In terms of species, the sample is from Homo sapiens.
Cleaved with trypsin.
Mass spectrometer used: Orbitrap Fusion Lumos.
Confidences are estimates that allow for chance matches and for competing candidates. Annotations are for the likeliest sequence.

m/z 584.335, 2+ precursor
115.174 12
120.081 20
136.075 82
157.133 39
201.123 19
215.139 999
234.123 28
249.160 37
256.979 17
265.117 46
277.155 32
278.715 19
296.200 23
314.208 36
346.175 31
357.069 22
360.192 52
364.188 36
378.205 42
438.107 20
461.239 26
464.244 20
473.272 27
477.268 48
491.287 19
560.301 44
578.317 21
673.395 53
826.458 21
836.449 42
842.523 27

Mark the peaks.
215.139 → y2
314.208 → y3
477.268 → y4
578.317 → y5
277.155 → b2
378.205 → b3
491.287 → b4
560.301 → y5-18
360.192 → b3-18
473.272 → b4-18
673.395 → b6-18
836.449 → b7-18
249.160 → a2
201.123 → int. VT
265.117 → int. YT
346.175 → int. VTY-18
364.188 → int. VTY
461.239 → int. TYVP
136.075 → imm. Y

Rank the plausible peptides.
LYTLVTYVPV
Match probability: 99%